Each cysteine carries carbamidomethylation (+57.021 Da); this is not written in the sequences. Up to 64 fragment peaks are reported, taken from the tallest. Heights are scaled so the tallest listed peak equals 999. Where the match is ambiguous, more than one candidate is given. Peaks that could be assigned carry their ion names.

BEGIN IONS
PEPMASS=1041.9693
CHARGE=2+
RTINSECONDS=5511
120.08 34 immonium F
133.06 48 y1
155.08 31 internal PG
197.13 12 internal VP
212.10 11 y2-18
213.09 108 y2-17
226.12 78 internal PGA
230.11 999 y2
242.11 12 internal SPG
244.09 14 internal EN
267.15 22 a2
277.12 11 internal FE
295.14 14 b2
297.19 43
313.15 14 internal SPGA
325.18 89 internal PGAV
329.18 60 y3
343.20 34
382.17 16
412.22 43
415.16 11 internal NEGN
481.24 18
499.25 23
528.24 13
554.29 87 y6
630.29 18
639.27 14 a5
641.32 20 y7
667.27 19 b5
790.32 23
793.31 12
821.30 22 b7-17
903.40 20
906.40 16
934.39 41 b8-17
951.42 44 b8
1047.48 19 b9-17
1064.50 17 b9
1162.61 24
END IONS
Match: FFENEGNILCMSSPGAVPN
Posterior probability: 99%
Mods: only the fixed ones; Molecular formula: C90H135N23O30S2; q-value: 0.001; From protein: Dolichyl-diphosphooligosaccharide--protein glycosyltransferase subunit WBP1 (WBP1, P33767); Protein positions: 102-120; Precursor neutral mass: 2081.924 Da

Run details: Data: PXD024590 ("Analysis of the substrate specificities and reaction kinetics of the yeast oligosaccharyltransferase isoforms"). Species of origin: Saccharomyces cerevisiae. Sample conditions: strain: BY4742 derivative; material: purified oligosaccharyltransferase complex; genotype: OST3 complex only (ost6 deletion, OST3 overexpression, OST4-1D4 tag); extract: tryptic peptides, EndoH deglycosylated. The peptides come from proteins digested with trypsin. MS/MS on Q Exactive, fragmentation by HCD.